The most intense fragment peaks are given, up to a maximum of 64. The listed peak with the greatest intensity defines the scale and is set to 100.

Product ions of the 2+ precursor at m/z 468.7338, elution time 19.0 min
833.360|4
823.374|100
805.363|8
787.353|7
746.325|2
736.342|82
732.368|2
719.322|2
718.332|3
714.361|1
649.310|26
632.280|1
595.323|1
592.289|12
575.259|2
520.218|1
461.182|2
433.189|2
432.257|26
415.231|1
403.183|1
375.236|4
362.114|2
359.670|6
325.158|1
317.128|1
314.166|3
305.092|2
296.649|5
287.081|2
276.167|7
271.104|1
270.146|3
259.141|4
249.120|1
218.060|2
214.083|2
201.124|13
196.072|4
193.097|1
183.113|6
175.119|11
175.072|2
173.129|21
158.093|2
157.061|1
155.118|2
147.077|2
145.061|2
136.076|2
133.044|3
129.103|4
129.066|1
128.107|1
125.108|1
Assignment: ISSGC[Carbamidomethyl]GVTR, probability 0.99
Formula: C36H65N13O14S; Calculated mass: 935.4495 Da; Mass error: +3.8 ppm; Backbone bonds with an ion: 8 of 8; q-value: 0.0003; From protein: Keratin, type II cuticular Hb5 (KRT85, P78386); Position in protein: 8-16; Measured neutral mass: 935.453 Da; Order not shown by the fragments: none
Peak labels:
833.360|4 ?
823.374|100 y8
805.363|8 y8-18
787.353|7 ?
746.325|2 ?
736.342|82 y7
732.368|2 ?
719.322|2 y7-17
718.332|3 y7-18
714.361|1 ?
649.310|26 y6
632.280|1 y6-17
595.323|1 ?
592.289|12 y5
575.259|2 y5-17
520.218|1 ?
461.182|2 ?
433.189|2 ?
432.257|26 y4
415.231|1 y4-17
403.183|1 y8-18^2+
375.236|4 y3
362.114|2 int SGC[Carbamidomethyl]G
359.670|6 y7-18^2+
325.158|1 y6^2+
317.128|1 int C[Carbamidomethyl]GV
314.166|3 ?
305.092|2 int SGC[Carbamidomethyl]
296.649|5 y5^2+
287.081|2 int SGC[Carbamidomethyl]-18
276.167|7 y2
271.104|1 ?
270.146|3 b3-18
259.141|4 y2-17
249.120|1 ?
218.060|2 int GC[Carbamidomethyl]
214.083|2 ?
201.124|13 b2
196.072|4 ?
193.097|1 ?
183.113|6 b2-18
175.119|11 y1
175.072|2 int SS
173.129|21 a2
158.093|2 y1-17
157.061|1 int SS-18
155.118|2 ?
147.077|2 int SS-28
145.061|2 int SG
136.076|2 ?
133.044|3 imm. C(cam)
129.103|4 ?
129.066|1 ?
128.107|1 ?
125.108|1 ?

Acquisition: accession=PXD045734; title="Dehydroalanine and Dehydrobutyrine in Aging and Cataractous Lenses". Organism(s): Homo sapiens. Experimental condition: material: lens fiber cells; extract: urea-insoluble fraction; lens region: outer nucleus. Enzymatic digestion was performed using trypsin. Fragmentation: HCD; instrument: Q Exactive.